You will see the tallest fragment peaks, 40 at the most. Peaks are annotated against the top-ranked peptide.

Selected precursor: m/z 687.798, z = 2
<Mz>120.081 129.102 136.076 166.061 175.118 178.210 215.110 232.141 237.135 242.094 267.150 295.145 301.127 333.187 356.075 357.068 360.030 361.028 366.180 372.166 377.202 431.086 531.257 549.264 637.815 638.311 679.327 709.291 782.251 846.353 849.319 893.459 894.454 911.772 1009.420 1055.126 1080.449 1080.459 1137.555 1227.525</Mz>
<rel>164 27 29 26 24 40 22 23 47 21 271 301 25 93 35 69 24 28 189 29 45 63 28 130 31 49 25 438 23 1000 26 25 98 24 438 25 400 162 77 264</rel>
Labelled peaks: 175.118 y1 +R, 232.141 y2 +G, 333.187 y3 +T, 549.264 y5 +SE, 709.291 y6 +C[Carbamidomethyl], 846.353 y7 +H, 1009.420 y8 +Y, 1080.449 y9 +A, 1227.525 y10 +F, 295.145 b2 +FF, 366.180 b3 +A, 215.110 y2-17, 531.257 y5-18, 267.150 a2, 301.127 internal-YH, 372.166 internal-AYH, 120.081 Imm-F, 136.076 Imm-Y
Peptide matches:
#1 FFAYHC[Carbamidomethyl]SETGR (prob. 0.99)
Mods: carbamidomethylation on C6; Explained intensity: 80%; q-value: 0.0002; Source protein: WD repeat and FYVE domain-containing protein 2 (LOC113493185, A0A7E5VEY9); Residues: 145-155; Neutral mass: 1373.581 Da; Order not fixed by the main ion series: S7-E8

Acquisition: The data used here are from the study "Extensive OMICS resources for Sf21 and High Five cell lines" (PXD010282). Organisms in this study: Spodoptera frugiperda and Trichoplusia ni. Digestion of the proteins employed trypsin. Multiply charged fragments may be listed at their singly charged m/z, since the data were charge-deconvoluted.